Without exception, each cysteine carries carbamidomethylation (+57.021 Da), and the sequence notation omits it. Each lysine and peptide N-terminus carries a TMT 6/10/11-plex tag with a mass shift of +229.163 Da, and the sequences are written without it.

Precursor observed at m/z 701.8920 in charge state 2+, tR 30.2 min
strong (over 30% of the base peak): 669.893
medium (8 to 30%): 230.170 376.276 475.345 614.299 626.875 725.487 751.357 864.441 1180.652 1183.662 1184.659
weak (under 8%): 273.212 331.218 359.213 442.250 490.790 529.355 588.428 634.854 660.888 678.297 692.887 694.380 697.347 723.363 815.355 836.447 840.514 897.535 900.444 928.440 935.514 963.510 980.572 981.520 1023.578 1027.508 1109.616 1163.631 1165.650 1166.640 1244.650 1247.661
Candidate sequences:
- EM[+15.9949]GDHLVK 0.99
Modified residues: oxidation on M2
Formula: C55[13C]8H105N13[15N]2O18S
Mass error: +0.2 ppm
Matched intensity: 75%
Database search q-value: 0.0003
Protein's organism: Mus musculus
Measured neutral mass: 1401.769 Da
Order taken from the database: none
Ion assignments:
parent-CH4SO(2+): 669.893
b(4)-CH4SO: 614.299
y(4): 725.487
y(1): 376.276
tag ion: 230.170
y(2): 475.345
b(5)-CH4SO: 751.357
b(6)-CH4SO: 864.441
b(7)-CH4SO: 963.510
a(1): 331.218
y(3): 588.428
y(7)-CH4SO: 980.572
b(1): 359.213
b(4): 678.297
y(6): 897.535
b(5): 815.355
b(6): 928.440
y(5): 840.514
b(7): 1027.508
b(2)-CH4SO: 442.250
parent-H2O(2+): 692.887
a(6): 900.444

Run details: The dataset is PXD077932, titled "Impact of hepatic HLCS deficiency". The sample was taken from Mus musculus. Recorded for this sample: run type: fraction series; material: liver; genotype: Hlcs floxed; time: 24 h fasted; tmt mix: eGFP-injected control and iCre-injected Hlcs liver knockout; fraction: 18. The peptides come from proteins digested with trypsin. Acquisition: HCD on Orbitrap Fusion Lumos.